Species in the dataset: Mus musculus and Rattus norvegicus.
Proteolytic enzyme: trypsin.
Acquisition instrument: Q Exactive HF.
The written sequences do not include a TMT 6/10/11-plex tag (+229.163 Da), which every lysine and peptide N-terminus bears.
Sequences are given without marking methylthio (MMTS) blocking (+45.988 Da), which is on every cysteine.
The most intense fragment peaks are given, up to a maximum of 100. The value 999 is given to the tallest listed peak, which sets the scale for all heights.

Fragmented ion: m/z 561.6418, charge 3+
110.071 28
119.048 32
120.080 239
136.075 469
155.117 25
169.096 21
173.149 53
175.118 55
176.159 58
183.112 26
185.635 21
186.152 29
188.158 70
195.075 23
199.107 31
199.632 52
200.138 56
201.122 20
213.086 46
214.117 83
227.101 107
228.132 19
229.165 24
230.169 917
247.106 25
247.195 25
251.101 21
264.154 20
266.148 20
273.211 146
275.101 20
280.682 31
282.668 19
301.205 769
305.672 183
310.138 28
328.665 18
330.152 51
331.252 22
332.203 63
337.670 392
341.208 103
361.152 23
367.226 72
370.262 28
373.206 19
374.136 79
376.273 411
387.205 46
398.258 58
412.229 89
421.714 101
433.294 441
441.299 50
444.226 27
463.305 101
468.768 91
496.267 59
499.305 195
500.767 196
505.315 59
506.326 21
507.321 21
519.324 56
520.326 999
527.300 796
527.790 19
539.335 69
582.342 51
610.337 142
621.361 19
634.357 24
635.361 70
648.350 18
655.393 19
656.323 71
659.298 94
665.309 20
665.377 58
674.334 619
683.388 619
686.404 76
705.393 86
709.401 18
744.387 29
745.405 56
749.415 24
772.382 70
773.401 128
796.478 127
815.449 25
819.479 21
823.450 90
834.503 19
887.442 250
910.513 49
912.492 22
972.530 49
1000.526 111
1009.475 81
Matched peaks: y1+ 376.273, y2+ 433.294, y3+ 520.326, y4+ 683.388, y5+ 796.478, y6+ 910.513, b1+ 301.205, b2+ 398.258, b3+ 527.300, b4+ 674.334, b5+ 773.401, b6+ 887.442, b7+ 1000.526, y4-H2O+ 665.377, b4-CH4SO+ 610.337, b4-H2O+ 656.323, b5-CH4SO+ 709.401, b6-CH4SO+ 823.450, a1+ 273.211, a2+ 370.262, a3+ 499.305, a5+ 745.405, a7+ 972.530, int. PE-CO 199.107, int. NL-CO 200.138, int. VN 214.117, int. PE 227.101, int. NL 228.132, int. YS 251.101, int. M[+15.9949]VN 361.152, int. PEM[+15.9949] 374.136, imm Y 136.075, cleaved tag 230.169
ID: APEM[+15.9949]VNLYSGK (very high)
Modifications: oxidation on M4 | Calculated mass: 1681.9115 Da | Backbone bonds with an ion: 10 of 10 | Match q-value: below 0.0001 | Precursor neutral mass: 1681.904 Da